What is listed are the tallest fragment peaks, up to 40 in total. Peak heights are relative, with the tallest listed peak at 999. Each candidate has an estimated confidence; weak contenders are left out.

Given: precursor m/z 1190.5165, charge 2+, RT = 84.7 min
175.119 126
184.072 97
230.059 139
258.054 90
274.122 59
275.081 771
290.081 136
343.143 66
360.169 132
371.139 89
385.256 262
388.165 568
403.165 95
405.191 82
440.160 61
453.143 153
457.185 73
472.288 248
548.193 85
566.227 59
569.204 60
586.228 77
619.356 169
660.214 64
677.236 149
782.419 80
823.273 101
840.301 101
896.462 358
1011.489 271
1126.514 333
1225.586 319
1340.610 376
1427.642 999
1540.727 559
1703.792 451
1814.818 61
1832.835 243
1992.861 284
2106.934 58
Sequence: C[Carbamidomethyl]NLC[Carbamidomethyl]EYLSDVDDNYFSPLR - 0.99
Molecular formula: C102H150N26O36S2
Error: +1.6 ppm
Intensity explained: 92%
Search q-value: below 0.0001
Observed mass: 2379.018 Da
Order taken from the database: C1-N2, P17-L18
Peak labels: y12 1427.642; b2 275.081; b3 388.165; y13 1540.727; y14 1703.792; y11 1340.610; y7 896.462; y9 1126.514; y10 1225.586; y16 1992.861; y8 1011.489; y3 385.256; y4 472.288; y15 1832.835; y5 619.356; int(C[Carbamidomethyl]EY) 453.143; b5 677.236; int(C[Carbamidomethyl]E) 290.081; a3 360.169; y1 175.119; b6-NH3 823.273; b6 840.301; int(LC[Carbamidomethyl]E) 403.165; b2-NH3 258.054; b3-NH3 371.139; b4 548.193; y6 782.419; b5-NH3 660.214; y15-H2O 1814.818; int(LC[Carbamidomethyl]) 274.122; int(LC[Carbamidomethyl]EY) 566.227

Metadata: Taxon: Entamoeba histolytica HM-1:IMSS. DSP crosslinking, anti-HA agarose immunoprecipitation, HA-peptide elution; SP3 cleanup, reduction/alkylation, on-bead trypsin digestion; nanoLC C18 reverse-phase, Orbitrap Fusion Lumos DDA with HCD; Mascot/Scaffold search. Experimental condition: strain: HM-1:IMSS; material: trophozoites; genotype: HA-EhRacM overexpression; treatment: DSP crosslinking; medium: BIS medium; extract: anti-HA co-immunoprecipitation eluate. The proteins underwent trypsin digestion. Spectrometer: Orbitrap Fusion Lumos.